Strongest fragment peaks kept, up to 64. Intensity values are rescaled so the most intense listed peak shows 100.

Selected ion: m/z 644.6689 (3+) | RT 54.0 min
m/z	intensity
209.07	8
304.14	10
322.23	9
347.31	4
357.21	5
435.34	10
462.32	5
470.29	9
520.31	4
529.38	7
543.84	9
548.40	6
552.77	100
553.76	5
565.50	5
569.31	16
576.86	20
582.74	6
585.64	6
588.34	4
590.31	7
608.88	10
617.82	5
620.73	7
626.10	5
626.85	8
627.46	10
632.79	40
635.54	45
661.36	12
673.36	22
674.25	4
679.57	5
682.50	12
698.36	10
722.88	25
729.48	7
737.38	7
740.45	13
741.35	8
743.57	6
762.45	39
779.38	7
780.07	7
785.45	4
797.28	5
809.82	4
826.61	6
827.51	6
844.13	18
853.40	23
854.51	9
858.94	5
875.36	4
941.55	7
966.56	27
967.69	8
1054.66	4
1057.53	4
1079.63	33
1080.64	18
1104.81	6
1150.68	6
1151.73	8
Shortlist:
#1 LNELVESGNTLTADTLNK, 0.99
Calculated monoisotopic mass: 1930.9848 Da
Error: +0.1 ppm
Explained intensity: 36%
From protein: Oligopeptidase F (SAMN02745229_00304, A0A1M5QH76)
Residues: 471-488
Species: Butyrivibrio fibrisolvens
Measured neutral mass: 1930.985 Da
Assigned peaks: b4 (470.29) | b10-H2O++ (520.31) | b10++ (529.38) | b5 (569.31) | b11-H2O++ (576.86) | y5 (590.31) | y12-H2O++ (608.88) | y12++ (617.82) | b12-H2O++ (627.46) | y6 (661.36) | y13-H2O++ (673.36) | y13++ (682.50) | b6 (698.36) | y14-H2O++ (722.88) | b14++ (729.48) | y7 (762.45) | b7 (785.45) | b16-H2O++ (827.51) | y16-H2O++ (844.13) | y16++ (853.40) | y8 (875.36) | b10 (1057.53)

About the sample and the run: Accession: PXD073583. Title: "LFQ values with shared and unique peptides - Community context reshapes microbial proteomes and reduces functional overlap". Recorded for this sample: medium: YCFA medium. The protein sample was treated with trypsin for digestion. Fragmentation | CID. Fragment m/z values are accurate only to about 0.5.